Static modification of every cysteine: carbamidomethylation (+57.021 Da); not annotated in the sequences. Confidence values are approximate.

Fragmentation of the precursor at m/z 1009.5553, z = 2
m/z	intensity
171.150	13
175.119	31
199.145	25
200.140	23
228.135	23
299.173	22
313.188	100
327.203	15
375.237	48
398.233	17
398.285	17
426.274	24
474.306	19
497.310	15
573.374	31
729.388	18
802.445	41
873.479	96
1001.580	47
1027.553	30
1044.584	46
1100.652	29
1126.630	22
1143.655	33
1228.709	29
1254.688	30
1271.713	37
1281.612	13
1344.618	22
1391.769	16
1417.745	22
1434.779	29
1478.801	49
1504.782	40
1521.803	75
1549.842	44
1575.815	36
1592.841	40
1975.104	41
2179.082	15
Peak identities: 171.150 -> a2 | 175.119 -> y1 | 199.145 -> b2 | 200.140 -> internal NI-CO | 228.135 -> internal NI | 299.173 -> internal NIA | 313.188 -> b3 | 327.203 -> internal VNI | 375.237 -> y3 | 426.274 -> b4 | 474.306 -> y4 | 497.310 -> b5 | 573.374 -> y5 | 729.388 -> b7-H2O | 802.445 -> y7 | 873.479 -> y8 | 1027.553 -> y9-NH3 | 1044.584 -> y9 | 1126.630 -> y10-NH3 | 1143.655 -> y10 | 1254.688 -> y11-NH3 | 1271.713 -> y11 | 1417.745 -> y12-NH3 | 1434.779 -> y12 | 1504.782 -> y13-NH3 | 1521.803 -> y13 | 1575.815 -> y14-NH3 | 1592.841 -> y14
What it could be:
1. VVNIASYQVK[Carbamyl]ANDVVSIR	fairly confident
PTMs: carbamylation on K10
From protein: Small ribosomal subunit protein uS4 (rpsD, A0A0M3F0X6)
Protein's organism: Enterobacter cloacae

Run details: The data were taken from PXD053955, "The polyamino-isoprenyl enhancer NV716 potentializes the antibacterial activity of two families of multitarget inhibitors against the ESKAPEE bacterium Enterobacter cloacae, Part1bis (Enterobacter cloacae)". Sample origin: Enterobacter cloacae. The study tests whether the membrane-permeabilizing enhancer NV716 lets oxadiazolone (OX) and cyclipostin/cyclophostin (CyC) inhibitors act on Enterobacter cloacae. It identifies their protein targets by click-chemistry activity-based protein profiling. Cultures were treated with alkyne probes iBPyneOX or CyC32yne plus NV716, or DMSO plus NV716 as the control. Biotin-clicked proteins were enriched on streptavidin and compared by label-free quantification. Experimental condition: strain: ATCC 23355; material: cell lysate; extract: streptavidin enrichment of click-labelled proteins. For digestion, trypsin was used. MS used: Q Exactive Plus. Multiply charged fragments may be listed at their singly charged m/z, since the data were charge-deconvoluted.